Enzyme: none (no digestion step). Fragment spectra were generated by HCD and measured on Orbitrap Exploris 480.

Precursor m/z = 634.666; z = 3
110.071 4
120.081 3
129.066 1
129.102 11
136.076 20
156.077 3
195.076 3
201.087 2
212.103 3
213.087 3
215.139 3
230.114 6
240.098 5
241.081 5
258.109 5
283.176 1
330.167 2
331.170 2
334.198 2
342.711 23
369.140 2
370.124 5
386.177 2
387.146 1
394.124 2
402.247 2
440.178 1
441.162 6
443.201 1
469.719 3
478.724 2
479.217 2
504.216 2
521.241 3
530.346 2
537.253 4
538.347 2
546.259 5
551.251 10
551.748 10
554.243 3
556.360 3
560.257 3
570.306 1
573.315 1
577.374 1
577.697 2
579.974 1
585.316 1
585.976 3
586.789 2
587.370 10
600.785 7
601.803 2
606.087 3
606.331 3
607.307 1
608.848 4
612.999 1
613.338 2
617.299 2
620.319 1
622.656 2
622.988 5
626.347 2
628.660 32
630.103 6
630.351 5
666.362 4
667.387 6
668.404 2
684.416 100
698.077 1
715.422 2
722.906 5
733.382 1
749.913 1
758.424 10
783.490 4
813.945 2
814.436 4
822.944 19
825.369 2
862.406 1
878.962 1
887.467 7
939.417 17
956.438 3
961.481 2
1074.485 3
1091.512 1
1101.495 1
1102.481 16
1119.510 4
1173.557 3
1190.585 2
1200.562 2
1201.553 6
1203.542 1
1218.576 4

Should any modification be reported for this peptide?
None.

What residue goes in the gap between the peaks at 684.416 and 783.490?
The step is 99.074; valine (V) has residue mass 99.068 and matches it.

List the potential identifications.
QEEAIDRNYVPGKVRQ, probability 99%

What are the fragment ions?
- 402.247: y3
- 530.346: y4
- 684.416: y6
- 342.711: y6^2
- 783.490: y7
- 608.848: y10^2
- 666.362: y11^2
- 722.906: y12^2
- 758.424: y13^2
- 822.944: y14^2
- 887.467: y15^2
- 258.109: b2
- 956.438: b8
- 478.724: b8^2
- 1119.510: b9
- 560.257: b9^2
- 1218.576: b10
- 129.066: y1-18
- 667.387: y6-17
- 334.198: y6-17^2
- 749.913: y13-17^2
- 813.945: y14-18^2
- 814.436: y14-17^2
- 878.962: y15-17^2
- 240.098: b2-18
- 241.081: b2-17
- 369.140: b3-18
- 370.124: b3-17
- 440.178: b4-18
- 441.162: b4-17
- 554.243: b5-17
- 825.369: b7-17
- 939.417: b8-17
- 469.719: b8-18^2
- 1101.495: b9-18
- 1102.481: b9-17
- 551.251: b9-18^2
- 551.748: b9-17^2
- 1200.562: b10-18
- 1201.553: b10-17
- 600.785: b10-18^2
- 230.114: a2
- 1091.512: a9
- 1190.585: a10
- 628.660: parent-18^3
- 201.087: internal EA
- 283.176: internal PGK
- 386.177: internal DRN
- 538.347: internal PGKVR
- 136.076: Imm-Y

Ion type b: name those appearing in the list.
b2, b8, b9 and b10.

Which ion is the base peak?
m/z 684.416 = y6; the last 6 residues (PGKVRQ), charge 1+.

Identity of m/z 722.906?
The peak at m/z 722.906 belongs to y12^2, i.e. the last 12 residues (IDRNYVPGKVRQ), charge 2+.